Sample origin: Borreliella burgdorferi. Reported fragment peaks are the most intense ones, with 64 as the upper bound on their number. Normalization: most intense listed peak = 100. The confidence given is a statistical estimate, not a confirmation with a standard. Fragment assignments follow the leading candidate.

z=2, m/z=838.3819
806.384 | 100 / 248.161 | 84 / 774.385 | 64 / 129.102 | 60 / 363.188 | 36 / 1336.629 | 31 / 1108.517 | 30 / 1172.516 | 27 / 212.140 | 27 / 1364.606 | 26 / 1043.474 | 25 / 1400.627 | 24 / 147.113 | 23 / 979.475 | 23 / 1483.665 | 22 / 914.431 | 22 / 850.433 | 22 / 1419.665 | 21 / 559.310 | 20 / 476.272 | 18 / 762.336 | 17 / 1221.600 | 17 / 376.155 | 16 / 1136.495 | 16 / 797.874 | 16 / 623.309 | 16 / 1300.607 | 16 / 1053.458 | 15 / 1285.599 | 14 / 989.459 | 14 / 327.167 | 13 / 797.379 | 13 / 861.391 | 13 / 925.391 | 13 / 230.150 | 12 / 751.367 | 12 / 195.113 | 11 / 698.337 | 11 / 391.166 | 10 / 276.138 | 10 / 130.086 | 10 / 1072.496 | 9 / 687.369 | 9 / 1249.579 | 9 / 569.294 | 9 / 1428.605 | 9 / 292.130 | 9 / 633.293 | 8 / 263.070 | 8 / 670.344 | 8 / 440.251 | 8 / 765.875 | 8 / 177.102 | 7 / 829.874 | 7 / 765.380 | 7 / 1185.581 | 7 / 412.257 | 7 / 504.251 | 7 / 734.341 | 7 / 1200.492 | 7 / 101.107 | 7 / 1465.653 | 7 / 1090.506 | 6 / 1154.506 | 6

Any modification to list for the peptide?
Yes, specifically oxidation on M2 and oxidation on M9.

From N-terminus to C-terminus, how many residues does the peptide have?
13 residues.

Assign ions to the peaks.
y1: 147.113
y2: 248.161
y3: 363.188
y4: 476.272
y5: 623.309
y6: 751.367
y7: 914.431
y8: 1043.474
y9: 1172.516
y10: 1285.599
y11: 1400.627
b2: 276.138
b3: 391.166
b4: 504.251
b5: 633.293
b6: 762.336
b7: 925.391
b8: 1053.458
b9: 1200.492
b11: 1428.605
y1-H2O: 129.102
y1-NH3: 130.086
y2-H2O: 230.150
y5-CH4SO: 559.310
y6-CH4SO: 687.369
y6-NH3: 734.341
y7-CH4SO: 850.433
y8-CH4SO: 979.475
y9-CH4SO: 1108.517
y9-H2O: 1154.506
y10-CH4SO: 1221.600
y11-CH4SO: 1336.629
y12-CH4SO: 1483.665
b2-CH4SO: 212.140
b3-CH4SO: 327.167
b4-CH4SO: 440.251
b5-CH4SO: 569.294
b6-CH4SO: 698.337
b7-CH4SO: 861.391
b8-CH4SO: 989.459
b9-CH4SO: 1136.495
b10-CH4SO: 1249.579
b11-CH4SO: 1364.606
b12-CH4SO: 1465.653
a1: 101.107
prec-CH4SO++: 806.384
prec-NH3++: 829.874
internal-M(ox)DL: 376.155

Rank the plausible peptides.
KM(ox)DLEEYQM(ox)IDTK, 0.99

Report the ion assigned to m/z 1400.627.
The signal at m/z 1400.627 corresponds to y11, namely the last 11 residues (DLEEYQMIDTK), charge 1+.

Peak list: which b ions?
b2, b3, b4, b5, b6, b7, b8, b9 and b11.